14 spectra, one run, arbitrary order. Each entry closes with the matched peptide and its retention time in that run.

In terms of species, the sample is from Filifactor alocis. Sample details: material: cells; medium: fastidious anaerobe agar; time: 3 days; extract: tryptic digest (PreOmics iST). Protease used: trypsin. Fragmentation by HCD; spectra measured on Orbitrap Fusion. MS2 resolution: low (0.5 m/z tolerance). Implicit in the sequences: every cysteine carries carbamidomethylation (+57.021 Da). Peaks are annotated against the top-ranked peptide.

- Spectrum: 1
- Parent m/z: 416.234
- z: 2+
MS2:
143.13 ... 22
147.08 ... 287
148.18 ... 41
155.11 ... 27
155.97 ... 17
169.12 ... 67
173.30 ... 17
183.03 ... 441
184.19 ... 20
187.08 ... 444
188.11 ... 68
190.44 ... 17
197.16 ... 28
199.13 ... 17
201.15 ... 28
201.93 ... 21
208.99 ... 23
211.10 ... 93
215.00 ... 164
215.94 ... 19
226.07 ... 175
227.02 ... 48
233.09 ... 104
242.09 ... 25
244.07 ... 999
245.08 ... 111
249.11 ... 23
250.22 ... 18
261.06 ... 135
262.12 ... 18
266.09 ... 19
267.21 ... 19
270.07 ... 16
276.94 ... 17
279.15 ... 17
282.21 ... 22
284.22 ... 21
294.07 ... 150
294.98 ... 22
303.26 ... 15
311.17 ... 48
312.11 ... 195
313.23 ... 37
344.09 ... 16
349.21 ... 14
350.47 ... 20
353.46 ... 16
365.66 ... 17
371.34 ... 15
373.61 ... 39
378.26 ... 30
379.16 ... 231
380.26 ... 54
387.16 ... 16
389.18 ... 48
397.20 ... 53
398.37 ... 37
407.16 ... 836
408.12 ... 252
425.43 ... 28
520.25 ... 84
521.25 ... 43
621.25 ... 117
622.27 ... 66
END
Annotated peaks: y2 244.07; a2 183.03; y1 147.08; b3 312.11; y2-H2O 226.07; b3-H2O 294.07; y4++ 261.06; y5 621.25; b2 211.10; y4 520.25; a4 397.20; y5++ 311.17; y3-H2O 389.18
Peptide call: (-17.03)-QVTIYPK - secure, 99%
Elution time: 63.7 minutes

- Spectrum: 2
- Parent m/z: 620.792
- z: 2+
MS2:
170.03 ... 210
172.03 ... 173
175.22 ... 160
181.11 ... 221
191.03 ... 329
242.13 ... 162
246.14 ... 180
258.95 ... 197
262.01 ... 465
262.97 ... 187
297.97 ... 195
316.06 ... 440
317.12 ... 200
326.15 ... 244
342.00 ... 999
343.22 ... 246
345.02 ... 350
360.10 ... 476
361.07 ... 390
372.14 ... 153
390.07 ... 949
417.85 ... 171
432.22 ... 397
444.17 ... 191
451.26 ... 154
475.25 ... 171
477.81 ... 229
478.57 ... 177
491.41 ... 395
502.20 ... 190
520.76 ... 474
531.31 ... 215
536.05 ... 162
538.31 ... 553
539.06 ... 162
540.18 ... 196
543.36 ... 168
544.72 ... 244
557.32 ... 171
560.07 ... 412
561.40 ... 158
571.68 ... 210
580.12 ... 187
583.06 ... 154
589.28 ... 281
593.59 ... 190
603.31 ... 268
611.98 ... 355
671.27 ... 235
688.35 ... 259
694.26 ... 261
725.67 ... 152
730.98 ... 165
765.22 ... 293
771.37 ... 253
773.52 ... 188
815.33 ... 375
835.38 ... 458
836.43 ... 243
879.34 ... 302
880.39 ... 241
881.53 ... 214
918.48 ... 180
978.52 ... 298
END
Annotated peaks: y7 835.38; y4 432.22; p-H2O++ 611.98; y3 or y6++ 345.02; b8-NH3 879.34; y6 688.35; y7 iso1 836.43; y6-NH3 671.27; b3 258.95; y2 246.14; b2 172.03; b3-NH3 242.13; y1 175.22
Peptide call: GNSFM(+15.99)QQSVAR - secure, 99%
Elution time: 30.4 minutes

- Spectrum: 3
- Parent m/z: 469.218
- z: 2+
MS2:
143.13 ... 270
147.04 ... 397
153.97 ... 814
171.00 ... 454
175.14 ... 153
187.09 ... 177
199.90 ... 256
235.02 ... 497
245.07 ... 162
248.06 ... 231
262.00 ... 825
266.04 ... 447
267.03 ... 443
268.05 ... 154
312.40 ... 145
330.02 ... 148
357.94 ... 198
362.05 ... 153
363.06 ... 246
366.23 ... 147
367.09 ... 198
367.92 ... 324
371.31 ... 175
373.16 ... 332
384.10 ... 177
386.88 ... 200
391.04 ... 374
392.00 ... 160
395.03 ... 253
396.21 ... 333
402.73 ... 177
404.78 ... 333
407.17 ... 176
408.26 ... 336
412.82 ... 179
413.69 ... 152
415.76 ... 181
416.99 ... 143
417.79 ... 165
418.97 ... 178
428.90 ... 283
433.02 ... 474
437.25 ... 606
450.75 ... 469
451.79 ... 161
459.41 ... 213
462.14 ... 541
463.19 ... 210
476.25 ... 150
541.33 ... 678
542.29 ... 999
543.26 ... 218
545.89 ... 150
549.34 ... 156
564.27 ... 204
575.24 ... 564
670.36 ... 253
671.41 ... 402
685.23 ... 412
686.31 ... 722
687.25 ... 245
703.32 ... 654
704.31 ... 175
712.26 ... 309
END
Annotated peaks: y2 262.00; y6 703.32; y5 575.24; y4 462.14; b2 235.02; y1 147.04; y3 391.04; b3 363.06; y4 iso1 463.19; y6 iso1 704.31; y2-NH3 245.07; b4 476.25
Peptide call: SM(+15.99)QLAEDK - secure, 99%
Elution time: 19.9 minutes

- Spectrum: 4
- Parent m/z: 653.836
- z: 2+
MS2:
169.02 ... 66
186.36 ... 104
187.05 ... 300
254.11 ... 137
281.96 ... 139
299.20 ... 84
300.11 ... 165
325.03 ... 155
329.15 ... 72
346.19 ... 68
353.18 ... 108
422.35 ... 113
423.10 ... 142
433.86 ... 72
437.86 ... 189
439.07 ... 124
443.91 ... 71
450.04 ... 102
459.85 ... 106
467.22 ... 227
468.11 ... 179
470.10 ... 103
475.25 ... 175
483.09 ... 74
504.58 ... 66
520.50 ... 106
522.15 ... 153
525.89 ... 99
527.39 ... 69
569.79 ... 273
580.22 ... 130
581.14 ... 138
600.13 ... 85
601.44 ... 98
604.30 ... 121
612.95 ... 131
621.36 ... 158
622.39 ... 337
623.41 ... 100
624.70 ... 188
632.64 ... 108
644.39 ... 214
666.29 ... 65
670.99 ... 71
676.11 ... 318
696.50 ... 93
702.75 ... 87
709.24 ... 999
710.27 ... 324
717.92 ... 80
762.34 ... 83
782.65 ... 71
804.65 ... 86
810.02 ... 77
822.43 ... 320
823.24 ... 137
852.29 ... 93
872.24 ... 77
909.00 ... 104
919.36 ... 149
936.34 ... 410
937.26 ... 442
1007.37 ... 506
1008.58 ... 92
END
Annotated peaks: y6 709.24; y9 1007.37; y8 936.34; y5 622.39; y6 iso1 710.27; y7 822.43; b2 187.05; b5-H2O 467.22; y4 475.25; b3 300.11; y7 iso1 823.24; y5-H2O 604.30; b4-H2O 353.18; y5 iso1 623.41; y3-NH3 329.15; y3 346.19; y9++ 504.58; b2-H2O 169.02
Peptide call: EGLANLSFEQAK - secure, 99%
Elution time: 64.0 minutes

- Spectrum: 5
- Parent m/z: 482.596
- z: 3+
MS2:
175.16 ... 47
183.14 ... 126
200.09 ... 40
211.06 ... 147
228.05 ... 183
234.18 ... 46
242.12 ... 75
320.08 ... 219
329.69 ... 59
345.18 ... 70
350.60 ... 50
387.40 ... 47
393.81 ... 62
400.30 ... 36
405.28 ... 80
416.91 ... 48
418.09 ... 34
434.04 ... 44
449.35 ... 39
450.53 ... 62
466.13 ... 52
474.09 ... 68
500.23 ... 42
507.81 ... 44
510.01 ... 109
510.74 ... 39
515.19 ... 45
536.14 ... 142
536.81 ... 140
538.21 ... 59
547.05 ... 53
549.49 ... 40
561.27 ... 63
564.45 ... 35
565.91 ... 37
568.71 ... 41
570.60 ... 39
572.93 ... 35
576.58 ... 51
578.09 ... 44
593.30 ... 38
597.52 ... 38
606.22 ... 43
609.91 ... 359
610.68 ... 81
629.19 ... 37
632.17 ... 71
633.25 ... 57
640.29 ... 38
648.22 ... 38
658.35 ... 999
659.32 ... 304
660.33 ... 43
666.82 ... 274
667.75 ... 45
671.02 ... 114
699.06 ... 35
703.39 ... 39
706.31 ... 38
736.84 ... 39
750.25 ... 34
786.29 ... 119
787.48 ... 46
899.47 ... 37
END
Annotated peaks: y6 658.35; y11++ 609.91; y6 iso1 659.32; y12++ 666.82; b2 228.05; b2-NH3 211.06; y10++ 536.14; y7 786.29; y3 345.18; y5 561.27; y7++ 393.81; y6++ 329.69; y1 175.16; y7 iso1 787.48; y9++ 507.81; a2 200.09; y8 899.47
Peptide call: LNFGDLKPSEGLR - secure, 99%
Elution time: 62.5 minutes

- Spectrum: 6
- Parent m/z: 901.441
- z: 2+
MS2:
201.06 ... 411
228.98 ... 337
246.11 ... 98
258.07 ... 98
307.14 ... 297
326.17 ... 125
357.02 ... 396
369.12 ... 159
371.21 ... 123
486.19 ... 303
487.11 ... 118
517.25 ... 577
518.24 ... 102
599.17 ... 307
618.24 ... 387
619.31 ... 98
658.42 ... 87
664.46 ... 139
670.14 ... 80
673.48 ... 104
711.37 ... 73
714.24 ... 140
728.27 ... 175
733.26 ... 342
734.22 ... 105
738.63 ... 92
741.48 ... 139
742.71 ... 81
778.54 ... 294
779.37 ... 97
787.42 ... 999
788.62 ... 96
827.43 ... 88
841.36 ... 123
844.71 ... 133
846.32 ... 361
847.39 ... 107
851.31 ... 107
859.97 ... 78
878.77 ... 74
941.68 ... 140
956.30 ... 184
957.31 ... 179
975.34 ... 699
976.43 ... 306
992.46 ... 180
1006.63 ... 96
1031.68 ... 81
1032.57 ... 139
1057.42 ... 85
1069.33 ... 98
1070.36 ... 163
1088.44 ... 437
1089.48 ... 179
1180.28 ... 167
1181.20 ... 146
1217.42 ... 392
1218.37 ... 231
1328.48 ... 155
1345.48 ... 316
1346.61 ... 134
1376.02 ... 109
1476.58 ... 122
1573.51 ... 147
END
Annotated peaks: y13++ 787.42; y8 975.34; y4 517.25; y9 1088.44; a2 201.06; y10 1217.42; y5 618.24; y7 846.32; y6 733.26; b2 228.98; y11 1345.48; y8 iso1 976.43; y2 307.14; y10 iso1 1218.37; b8 956.30; y9 iso1 1089.48; y11-NH3 1328.48; y13 1573.51; b6 714.24; y11 iso1 1346.61; b3 326.17; y12 1476.58; y7 iso1 847.39; y6 iso1 734.22; y11++ 673.48; y4 iso1 518.24; b9 1069.33; y5 iso1 619.31; b7 827.43
Peptide call: DLPMQEIEIDTPICK - secure, 99%
Elution time: 88.3 minutes

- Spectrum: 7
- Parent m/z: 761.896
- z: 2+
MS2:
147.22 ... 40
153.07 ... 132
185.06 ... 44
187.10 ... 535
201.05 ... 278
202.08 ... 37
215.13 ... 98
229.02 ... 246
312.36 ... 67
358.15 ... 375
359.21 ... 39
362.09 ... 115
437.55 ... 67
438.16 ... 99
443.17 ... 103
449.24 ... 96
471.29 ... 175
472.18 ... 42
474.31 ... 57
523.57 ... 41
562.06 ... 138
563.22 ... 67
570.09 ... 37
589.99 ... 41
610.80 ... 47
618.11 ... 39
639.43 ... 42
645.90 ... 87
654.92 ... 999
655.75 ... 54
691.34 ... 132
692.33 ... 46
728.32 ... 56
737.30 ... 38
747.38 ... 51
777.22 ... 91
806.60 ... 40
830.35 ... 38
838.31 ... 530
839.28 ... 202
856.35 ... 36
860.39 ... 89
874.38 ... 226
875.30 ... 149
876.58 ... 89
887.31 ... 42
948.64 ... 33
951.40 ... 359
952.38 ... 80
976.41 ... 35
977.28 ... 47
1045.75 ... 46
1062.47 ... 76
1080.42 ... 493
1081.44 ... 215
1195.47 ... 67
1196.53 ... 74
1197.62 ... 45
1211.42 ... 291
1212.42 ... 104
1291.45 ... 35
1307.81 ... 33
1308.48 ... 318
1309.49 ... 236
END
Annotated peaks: y12++ 654.92; a2 187.10; y8 838.31; y10 1080.42; y9 951.40; y12 1308.48; y11 1211.42; y12 iso1 1309.49; y10 iso1 1081.44; y8 iso1 839.28; y6 562.06; y7 691.34; y4 362.09; y11 iso1 1212.42; b4 443.17; b2 215.13; y5 449.24; y12-H2O++ 645.90; y9 iso1 952.38; y10-H2O 1062.47; y6 iso1 563.22; y7 iso1 692.33; y1 147.22; y12-NH3 1291.45
Peptide call: TIPMEIFEISGGTK - secure, 99%
Elution time: 86.7 minutes

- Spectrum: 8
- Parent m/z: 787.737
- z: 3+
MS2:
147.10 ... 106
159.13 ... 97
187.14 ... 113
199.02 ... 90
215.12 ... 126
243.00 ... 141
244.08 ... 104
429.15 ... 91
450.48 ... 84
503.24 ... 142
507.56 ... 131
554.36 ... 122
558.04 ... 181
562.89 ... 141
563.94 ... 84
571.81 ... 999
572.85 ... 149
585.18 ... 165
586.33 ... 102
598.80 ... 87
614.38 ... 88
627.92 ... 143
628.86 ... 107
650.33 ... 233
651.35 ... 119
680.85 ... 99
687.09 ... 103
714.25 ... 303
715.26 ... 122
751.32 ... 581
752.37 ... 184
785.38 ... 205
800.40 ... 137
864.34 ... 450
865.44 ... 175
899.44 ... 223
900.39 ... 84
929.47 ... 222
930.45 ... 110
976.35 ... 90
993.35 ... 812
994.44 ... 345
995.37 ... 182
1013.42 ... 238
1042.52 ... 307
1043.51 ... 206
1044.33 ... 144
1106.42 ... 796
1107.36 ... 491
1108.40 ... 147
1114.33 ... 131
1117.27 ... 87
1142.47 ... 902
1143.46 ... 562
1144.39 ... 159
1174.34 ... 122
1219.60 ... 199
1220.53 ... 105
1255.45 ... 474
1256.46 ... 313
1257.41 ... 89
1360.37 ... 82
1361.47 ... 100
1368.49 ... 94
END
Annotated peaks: b11++ 571.81; b11 1142.47; y8 993.35; y9 1106.42; y6 751.32; b11 iso1 1143.46; y9 iso1 1107.36; b12 1255.45; y7 864.34; y8 iso1 994.44; b12 iso1 1256.46; b19-H2O++ 1042.52; b6 714.25; b10 1013.42; y5 650.33; b9 899.44; b7 785.38; y10 1219.60; y6 iso1 752.37; y7 iso1 865.44; b5 585.18; y4 503.24; b11-H2O++ 562.89; b10++ 507.56; b6 iso1 715.26; y5 iso1 651.35; y1 147.10; y10 iso1 1220.53; b13 1368.49; y8-NH3 976.35; b9 iso1 900.39; b9++ 450.48
Peptide call: VRESLEAGGNEIIELTM(+15.99)DQLK - secure, 99%
Elution time: 79.3 minutes

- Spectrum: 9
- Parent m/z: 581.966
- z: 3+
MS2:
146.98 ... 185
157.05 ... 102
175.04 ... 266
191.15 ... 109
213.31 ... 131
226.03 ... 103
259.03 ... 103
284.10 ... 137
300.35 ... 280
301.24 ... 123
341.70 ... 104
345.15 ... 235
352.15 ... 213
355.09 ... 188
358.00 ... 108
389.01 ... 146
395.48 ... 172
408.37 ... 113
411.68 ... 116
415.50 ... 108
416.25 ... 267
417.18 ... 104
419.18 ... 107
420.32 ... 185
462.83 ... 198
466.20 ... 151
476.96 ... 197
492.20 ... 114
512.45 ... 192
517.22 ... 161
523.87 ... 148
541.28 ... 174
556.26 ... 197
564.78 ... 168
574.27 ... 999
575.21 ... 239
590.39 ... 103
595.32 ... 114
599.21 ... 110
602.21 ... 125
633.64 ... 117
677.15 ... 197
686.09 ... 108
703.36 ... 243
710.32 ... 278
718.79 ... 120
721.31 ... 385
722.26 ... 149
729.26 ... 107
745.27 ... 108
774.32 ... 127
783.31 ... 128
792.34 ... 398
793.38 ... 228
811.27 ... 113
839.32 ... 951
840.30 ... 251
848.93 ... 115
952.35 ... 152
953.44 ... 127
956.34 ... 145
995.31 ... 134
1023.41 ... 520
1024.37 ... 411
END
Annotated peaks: y6 574.27; b6 839.32; b8 1023.41; b8 iso1 1024.37; y8 792.34; y7 721.31; b5 710.32; y4 416.25; y1 175.04; b6 iso1 840.30; y6 iso1 575.21; y3 345.15; y8 iso1 793.38; y6-H2O 556.26; b7++ 476.96; b8++ 512.45; b6++ 420.32; y5 517.22; b7 952.35; y7 iso1 722.26; a6 811.27; b13++ 729.26; b3 419.18; y4 iso1 417.18; y1-H2O 157.05
Peptide call: DRFYQELAFGTAGLR - secure, 99%
Elution time: 77.8 minutes

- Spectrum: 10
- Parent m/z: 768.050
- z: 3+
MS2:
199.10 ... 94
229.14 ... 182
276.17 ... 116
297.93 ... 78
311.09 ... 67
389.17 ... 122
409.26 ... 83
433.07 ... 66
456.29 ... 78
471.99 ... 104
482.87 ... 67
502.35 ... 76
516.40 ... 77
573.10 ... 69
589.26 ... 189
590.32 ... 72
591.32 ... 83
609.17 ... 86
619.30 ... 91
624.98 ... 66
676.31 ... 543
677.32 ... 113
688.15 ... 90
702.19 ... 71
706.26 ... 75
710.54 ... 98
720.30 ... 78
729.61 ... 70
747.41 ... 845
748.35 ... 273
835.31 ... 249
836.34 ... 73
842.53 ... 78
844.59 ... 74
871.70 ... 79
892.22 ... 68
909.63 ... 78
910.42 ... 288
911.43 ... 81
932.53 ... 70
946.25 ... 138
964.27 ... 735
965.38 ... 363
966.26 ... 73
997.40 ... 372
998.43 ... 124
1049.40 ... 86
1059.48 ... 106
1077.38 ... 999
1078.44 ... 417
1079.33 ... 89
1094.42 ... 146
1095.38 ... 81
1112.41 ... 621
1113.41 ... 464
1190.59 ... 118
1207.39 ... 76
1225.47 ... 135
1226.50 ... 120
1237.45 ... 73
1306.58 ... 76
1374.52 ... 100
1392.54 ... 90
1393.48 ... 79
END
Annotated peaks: b9 1077.38; y7 747.41; b8 964.27; y10 1112.41; y6 676.31; y10 iso1 1113.41; y9 997.40; b8 iso1 965.38; y8 910.42; y7 iso1 748.35; b7 835.31; y5 589.26; y10-H2O 1094.42; b8-H2O 946.25; y11 1225.47; y9 iso1 998.43; y3 389.17; y11 iso1 1226.50; b10 1190.59; y2 276.17; y6 iso1 677.32; b9-H2O 1059.48; b4 471.99; b12-H2O 1374.52; b5 619.30; b12 1392.54; b12-H2O++ or b12-NH3++ 688.15; a9 1049.40; a5 591.32; y8 iso1 911.43; y10-H2O iso1 1095.38; b12 iso1 1393.48; b6 720.30; y15++ 842.53; y4 502.35; b7 iso1 836.34; y5 iso1 590.32; b6-H2O 702.19; b8++ 482.87
Peptide call: KDDIFTDEIIDSYASSILEK - secure, 99%
Elution time: 99.3 minutes

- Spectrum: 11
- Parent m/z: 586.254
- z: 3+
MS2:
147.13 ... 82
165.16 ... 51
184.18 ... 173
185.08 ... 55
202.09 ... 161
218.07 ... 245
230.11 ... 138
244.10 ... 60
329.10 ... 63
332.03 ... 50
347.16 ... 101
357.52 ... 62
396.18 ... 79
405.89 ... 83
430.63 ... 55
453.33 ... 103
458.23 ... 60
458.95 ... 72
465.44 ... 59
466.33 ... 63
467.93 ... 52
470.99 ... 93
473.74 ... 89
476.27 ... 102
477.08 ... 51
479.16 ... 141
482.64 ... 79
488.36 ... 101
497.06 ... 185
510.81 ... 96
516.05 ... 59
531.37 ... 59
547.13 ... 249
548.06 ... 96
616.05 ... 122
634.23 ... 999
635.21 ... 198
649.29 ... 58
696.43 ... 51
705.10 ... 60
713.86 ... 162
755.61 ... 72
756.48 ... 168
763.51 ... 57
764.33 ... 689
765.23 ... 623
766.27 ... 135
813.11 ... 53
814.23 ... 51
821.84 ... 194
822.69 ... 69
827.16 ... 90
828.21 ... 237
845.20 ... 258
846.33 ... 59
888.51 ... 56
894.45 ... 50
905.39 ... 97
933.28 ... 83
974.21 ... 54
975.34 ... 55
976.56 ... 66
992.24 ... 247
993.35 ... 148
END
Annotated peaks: y6 634.23; y13++ 764.33; b7 845.20; y5 547.13; b8 992.24; y2 218.07; y6 iso1 635.21; y14++ 821.84; b8++ 497.06; y12++ 713.86; a2 202.09; b8 iso1 993.35; b2 230.11; b5 616.05; y4 476.27; y3 347.16; y5 iso1 548.06; b7-H2O 827.16; y1 147.13; y3-H2O 329.10; y4-H2O 458.23; b7 iso1 846.33; y11++ 649.29; b8-NH3 975.34
Peptide call: NDTERDNFMSAEEAK - secure, 99%
Elution time: 40.1 minutes

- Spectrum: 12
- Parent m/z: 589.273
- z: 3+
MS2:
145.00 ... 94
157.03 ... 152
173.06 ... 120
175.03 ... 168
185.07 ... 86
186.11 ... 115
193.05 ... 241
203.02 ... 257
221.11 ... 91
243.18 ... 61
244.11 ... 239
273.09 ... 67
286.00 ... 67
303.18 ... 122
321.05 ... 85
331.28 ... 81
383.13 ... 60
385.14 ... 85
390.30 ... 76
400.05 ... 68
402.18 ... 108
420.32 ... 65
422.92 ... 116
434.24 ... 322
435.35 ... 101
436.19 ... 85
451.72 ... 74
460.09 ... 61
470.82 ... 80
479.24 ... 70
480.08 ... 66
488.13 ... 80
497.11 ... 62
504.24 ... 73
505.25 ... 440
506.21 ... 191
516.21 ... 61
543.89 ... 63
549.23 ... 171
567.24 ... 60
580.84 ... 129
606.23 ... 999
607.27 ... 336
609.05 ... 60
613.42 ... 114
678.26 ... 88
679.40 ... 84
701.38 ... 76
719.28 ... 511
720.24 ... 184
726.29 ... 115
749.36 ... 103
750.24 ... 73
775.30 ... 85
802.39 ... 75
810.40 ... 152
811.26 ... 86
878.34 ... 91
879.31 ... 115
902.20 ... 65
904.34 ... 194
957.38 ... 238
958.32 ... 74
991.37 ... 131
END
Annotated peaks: y5 606.23; y6 719.28; y4 505.25; y5 iso1 607.27; y3 434.24; b2 203.02; y8 904.34; y4 iso1 506.21; y6 iso1 720.24; y1 175.03; y1-H2O 157.03; y9 991.37; b11++ 580.84; y2 303.18; y3 iso1 435.35; b2-H2O 185.07; b7 775.30; y6-H2O 701.38; a5 504.24; y2-NH3 286.00; b9++ 460.09
Peptide call: SDESLNESGQLTAMQR - secure, 99%
Elution time: 54.2 minutes

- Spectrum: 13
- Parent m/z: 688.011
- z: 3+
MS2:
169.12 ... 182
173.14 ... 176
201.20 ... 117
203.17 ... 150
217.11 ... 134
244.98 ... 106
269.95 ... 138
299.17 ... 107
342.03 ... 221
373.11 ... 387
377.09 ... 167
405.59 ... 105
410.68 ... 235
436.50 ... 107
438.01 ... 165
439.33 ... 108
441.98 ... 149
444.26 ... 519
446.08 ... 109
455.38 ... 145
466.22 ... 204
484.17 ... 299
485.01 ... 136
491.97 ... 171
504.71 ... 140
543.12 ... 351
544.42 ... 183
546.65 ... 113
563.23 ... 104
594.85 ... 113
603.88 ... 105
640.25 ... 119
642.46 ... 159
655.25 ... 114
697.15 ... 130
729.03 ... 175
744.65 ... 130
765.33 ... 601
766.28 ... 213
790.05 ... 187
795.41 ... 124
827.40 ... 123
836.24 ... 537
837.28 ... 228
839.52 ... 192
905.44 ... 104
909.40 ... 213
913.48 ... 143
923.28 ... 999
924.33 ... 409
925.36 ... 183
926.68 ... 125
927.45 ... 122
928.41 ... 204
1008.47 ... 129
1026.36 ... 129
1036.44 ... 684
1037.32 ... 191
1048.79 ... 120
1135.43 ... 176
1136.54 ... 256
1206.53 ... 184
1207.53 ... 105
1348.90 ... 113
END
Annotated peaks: y9 923.28; y10 1036.44; y7 765.33; y8 836.24; y9 iso1 924.33; b5 484.17; y8 iso1 837.28; b9-H2O or b18++ 909.40; y7 iso1 766.28; b5-H2O 466.22; y16++ 839.52; y10 iso1 1037.32; y15++ 790.05; y12 1206.53; y11 1135.43; y3 377.09; b10-H2O++ 504.71; b3-H2O 269.95; b10 1026.36; b10-H2O 1008.47; b13-H2O++ 640.25; y12++ 603.88; y12 iso1 1207.53; y5 563.23
Peptide call: EGTPVPFQAVLSADSADMVK - secure, 99%
Elution time: 90.3 minutes

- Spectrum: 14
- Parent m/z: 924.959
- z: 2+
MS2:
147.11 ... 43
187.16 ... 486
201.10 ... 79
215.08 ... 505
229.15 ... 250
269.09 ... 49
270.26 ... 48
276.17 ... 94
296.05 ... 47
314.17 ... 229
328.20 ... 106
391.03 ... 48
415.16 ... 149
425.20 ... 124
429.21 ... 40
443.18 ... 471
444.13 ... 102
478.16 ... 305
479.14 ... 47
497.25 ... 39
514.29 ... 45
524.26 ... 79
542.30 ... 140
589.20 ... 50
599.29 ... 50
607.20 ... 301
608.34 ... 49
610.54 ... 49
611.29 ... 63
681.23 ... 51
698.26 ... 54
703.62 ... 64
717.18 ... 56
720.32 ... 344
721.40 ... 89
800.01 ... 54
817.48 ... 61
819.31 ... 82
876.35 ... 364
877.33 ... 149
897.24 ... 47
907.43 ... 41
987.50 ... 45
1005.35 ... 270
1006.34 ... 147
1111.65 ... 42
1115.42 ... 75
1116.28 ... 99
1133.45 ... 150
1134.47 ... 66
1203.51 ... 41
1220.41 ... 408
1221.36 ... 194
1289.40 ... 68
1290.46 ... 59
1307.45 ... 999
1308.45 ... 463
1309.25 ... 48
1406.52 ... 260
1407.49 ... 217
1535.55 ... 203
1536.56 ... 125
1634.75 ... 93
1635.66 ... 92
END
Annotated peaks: y12 1307.45; b2 215.08; a2 187.16; b4 443.18; y12 iso1 1308.45; y11 1220.41; y8 876.35; y6 720.32; y4 478.16; y5 607.20; y9 1005.35; y13 1406.52; b3 314.17; y13 iso1 1407.49; y14 1535.55; y11 iso1 1221.36; y10 1133.45; y8 iso1 877.33; a4 415.16; y9 iso1 1006.34; b5 542.30; y14 iso1 1536.56; b4-H2O 425.20; b4 iso1 444.13; y2 276.17; y15 1634.75; y15 iso1 1635.66; y6 iso1 721.40; y7 819.31; b5-H2O 524.26; y10-H2O 1115.42; y12-H2O 1289.40; y10 iso1 1134.47; b6-H2O 611.29; b7-H2O 698.26; y5-H2O 589.20; y5 iso1 608.34; y3 391.03; y4 iso1 479.14; b3-H2O 296.05; a5 514.29; y9-H2O 987.50; y1 147.11; y11-NH3 1203.51
Peptide call: TIVEVSSQEGVLESDEK - secure, 99%
Elution time: 61.0 minutes